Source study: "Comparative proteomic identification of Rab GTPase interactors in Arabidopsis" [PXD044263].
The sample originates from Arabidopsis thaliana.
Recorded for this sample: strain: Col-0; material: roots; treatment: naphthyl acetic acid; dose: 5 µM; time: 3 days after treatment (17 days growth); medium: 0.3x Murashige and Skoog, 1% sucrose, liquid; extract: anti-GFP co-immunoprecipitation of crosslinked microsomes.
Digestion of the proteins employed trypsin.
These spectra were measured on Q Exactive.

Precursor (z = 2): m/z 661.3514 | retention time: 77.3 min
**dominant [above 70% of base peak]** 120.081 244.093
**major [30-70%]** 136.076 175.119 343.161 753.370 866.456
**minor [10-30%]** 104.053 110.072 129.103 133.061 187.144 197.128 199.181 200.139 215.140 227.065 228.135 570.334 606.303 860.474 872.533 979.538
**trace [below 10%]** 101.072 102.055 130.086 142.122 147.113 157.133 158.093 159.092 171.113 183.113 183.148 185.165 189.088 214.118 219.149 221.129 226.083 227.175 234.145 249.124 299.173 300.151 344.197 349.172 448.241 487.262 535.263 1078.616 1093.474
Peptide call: DQVLLFAAMASR, probability 0.99
Mods: none; Chemical formula: C58H96N16O17S; Calculated mass: 1320.6860 Da; Precursor mass error: +1.7 ppm; Matched intensity: 62%; Bonds covered: 7 of 11; Residues the ladder does not order: D1-Q2, A8-S11
Annotated peaks:
  101.072 imm Q
  104.053 imm M
  120.081 imm F
  158.093 y1-NH3
  175.119 y1
  199.181 int(LL-CO)
  200.139 int(QV-CO)
  226.083 b2-H2O
  227.065 b2-NH3
  227.175 int(LL)
  228.135 int(QV)
  244.093 b2
  343.161 b3
  535.263 y5
  606.303 y6
  753.370 y7
  866.456 y8
  979.538 y9
  1078.616 y10